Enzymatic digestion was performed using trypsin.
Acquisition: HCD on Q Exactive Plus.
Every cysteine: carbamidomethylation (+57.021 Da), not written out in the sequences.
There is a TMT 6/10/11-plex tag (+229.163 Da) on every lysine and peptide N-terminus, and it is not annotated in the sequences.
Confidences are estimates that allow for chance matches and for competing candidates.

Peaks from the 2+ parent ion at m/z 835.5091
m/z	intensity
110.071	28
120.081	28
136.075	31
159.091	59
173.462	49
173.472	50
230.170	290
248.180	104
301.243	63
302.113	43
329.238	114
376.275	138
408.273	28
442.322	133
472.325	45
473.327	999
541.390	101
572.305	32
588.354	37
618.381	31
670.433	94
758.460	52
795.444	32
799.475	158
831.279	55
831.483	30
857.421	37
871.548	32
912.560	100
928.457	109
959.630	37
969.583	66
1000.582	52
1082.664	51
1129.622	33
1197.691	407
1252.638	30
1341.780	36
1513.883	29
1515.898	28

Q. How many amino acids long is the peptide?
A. Peptide length = 11 residues.

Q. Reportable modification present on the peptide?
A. Modifications to report: none.

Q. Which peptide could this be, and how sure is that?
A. VLVEELGLDPK
P(correct): 99%

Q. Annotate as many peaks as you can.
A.
473.327,y2
1197.691,b9
230.170,intact tag
799.475,b5
376.275,y1
442.322,b2
329.238,b1
541.390,b3
912.560,b6
670.433,b4
969.583,b7
301.243,a1
758.460,y5
1000.582,y7
1082.664,b8
588.354,y3
1341.780,y10
1129.622,y8
871.548,y6

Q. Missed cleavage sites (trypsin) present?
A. The peptide contains none.

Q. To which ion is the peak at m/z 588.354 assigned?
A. m/z 588.354, ion y3, the last 3 residues (DPK), charge 1+.

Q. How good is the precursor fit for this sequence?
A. That is an error of -1.9 ppm, since the calculated m/z is 835.5107.

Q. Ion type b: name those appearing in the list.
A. b1, b2, b3, b4, b5, b6, b7, b8 and b9.